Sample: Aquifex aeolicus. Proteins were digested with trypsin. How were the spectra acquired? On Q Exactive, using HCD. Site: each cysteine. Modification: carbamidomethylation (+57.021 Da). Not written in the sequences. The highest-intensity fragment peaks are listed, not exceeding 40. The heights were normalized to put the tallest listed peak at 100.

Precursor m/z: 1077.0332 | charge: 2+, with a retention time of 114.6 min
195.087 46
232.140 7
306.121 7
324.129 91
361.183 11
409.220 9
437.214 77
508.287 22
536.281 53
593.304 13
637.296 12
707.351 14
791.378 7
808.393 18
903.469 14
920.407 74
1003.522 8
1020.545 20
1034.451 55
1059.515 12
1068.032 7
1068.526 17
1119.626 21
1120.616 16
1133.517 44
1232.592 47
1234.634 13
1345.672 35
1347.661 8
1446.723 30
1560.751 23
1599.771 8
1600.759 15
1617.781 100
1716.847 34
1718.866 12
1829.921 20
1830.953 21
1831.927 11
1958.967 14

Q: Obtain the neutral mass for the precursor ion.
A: 2152.052 Da, obtained as 2 × (m/z − 1.00728).

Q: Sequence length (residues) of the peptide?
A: It contains 20 residues.

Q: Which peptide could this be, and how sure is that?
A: GHELVGNTIVVNPGEFEEGR
P(correct): 0.99

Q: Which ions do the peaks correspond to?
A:
232.140 → y2
361.183 → y3
637.296 → y5
920.407 → y8
1034.451 → y9
1133.517 → y10
1232.592 → y11
1345.672 → y12
1446.723 → y13
1560.751 → y14
1617.781 → y15
1716.847 → y16
1829.921 → y17
1958.967 → y18
195.087 → b2
324.129 → b3
437.214 → b4
536.281 → b5
593.304 → b6
707.351 → b7
808.393 → b8
1020.545 → b10
1119.626 → b11
1599.771 → y15-18
1600.759 → y15-17
306.121 → b3-18
791.378 → b8-17
903.469 → b9-18
1003.522 → b10-17
409.220 → a4
508.287 → a5
1068.032 → precursor-18^2
1068.526 → precursor-17^2

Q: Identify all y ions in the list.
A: y2, y3, y5, y8, y9, y10, y11, y12, y13, y14, y15, y16, y17 and y18.

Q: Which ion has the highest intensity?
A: The signal at m/z 1617.781 is annotated y15: the last 15 residues (GNTIVVNPGEFEEGR), charge 1+.

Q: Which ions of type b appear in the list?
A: b2, b3, b4, b5, b6, b7, b8, b10 and b11.